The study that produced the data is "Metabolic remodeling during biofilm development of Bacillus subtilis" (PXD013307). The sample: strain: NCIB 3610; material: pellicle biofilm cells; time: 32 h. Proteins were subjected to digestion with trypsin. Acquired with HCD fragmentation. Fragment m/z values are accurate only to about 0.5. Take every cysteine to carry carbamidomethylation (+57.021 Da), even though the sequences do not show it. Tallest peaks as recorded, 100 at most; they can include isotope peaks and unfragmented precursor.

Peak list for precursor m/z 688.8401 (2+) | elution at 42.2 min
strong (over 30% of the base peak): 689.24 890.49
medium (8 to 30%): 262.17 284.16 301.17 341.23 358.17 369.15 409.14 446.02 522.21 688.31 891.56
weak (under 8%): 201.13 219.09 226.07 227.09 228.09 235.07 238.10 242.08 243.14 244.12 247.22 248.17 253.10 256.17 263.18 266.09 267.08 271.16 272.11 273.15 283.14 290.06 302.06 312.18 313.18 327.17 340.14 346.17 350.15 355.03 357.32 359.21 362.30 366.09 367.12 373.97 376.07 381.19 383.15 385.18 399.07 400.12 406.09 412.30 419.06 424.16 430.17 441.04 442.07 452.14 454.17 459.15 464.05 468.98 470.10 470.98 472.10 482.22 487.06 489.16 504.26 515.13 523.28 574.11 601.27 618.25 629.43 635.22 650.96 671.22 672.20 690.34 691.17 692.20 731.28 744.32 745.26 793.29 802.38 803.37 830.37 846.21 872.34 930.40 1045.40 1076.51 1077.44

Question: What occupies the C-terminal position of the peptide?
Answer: Residue: lysine (K).

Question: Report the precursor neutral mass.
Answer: With 1.00728 as the proton mass, (m/z − 1.00728) × 2 = 1375.666 Da.

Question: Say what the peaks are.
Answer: 244.12 [y2-H2O], 262.17 [y2], 273.15 [a3], 283.14 [b3-H2O], 284.16 [b3-NH3], 301.17 [b3], 340.14 [b4-H2O], 341.23 [b4-NH3], 358.17 [b4], 359.21 [b4 iso1], 409.14 [y3], 446.02 [y8²⁺], 459.15 [a5], 470.10 [b5-NH3], 470.98 [b5-NH3 iso1], 487.06 [b5], 504.26 [y4-H2O], 522.21 [y4], 523.28 [y4 iso1], 635.22 [y5], 692.20 [y6], 793.29 [y7], 890.49 [y8], 891.56 [y8 iso1], 1076.51 [y10], 1077.44 [y10 iso1]

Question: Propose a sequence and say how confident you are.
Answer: {"DANGEPTGLLFDK": "99%"}

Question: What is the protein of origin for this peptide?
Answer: Putative amidohydrolase YtcJ (ytcJ, O34355), residues 174 to 186.

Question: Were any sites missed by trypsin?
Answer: No missed sites.

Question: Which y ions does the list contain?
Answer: y2, y3, y4, y5, y6, y7, y8 and y10.